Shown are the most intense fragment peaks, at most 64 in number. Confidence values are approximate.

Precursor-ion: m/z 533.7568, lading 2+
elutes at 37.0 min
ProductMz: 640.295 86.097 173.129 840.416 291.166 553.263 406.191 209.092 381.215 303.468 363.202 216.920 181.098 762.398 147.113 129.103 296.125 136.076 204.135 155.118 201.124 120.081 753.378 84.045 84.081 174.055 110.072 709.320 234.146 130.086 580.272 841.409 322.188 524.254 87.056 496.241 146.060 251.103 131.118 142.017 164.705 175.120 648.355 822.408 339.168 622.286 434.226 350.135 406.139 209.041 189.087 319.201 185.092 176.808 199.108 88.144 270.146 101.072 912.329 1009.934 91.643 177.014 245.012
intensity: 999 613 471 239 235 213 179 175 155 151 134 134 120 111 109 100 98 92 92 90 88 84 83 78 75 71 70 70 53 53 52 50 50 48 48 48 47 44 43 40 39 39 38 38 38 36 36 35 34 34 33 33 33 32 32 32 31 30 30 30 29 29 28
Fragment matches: 147.113 (y1); 204.135 (y2); 291.166 (y3); 406.191 (y4); 553.263 (y5); 640.295 (y6); 753.378 (y7); 840.416 (y8); 129.103 (y1-18); 130.086 (y1-17); 622.286 (y6-18); 822.408 (y8-18); 209.092 (b2-18); 296.125 (b3-18); 496.241 (b5-18); 199.108 (a2); 173.129 (int SI-28); 185.092 (int PS); 201.124 (int SI); 350.135 (int SFD); 84.045 (immonium E-18); 84.081 (immonium K-17); 86.097 (immonium L/I); 120.081 (immonium F)
Candidate: EPSISFDSGK
Est. probability: 0.99
Calculated monoisotopic mass: 1065.4979 Da; Backbone bonds with an ion: 8 of 9; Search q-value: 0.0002

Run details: The sample was taken from Drosophila melanogaster. Protein cleavage by trypsin. Spectra were recorded on Q Exactive HF using HCD fragmentation.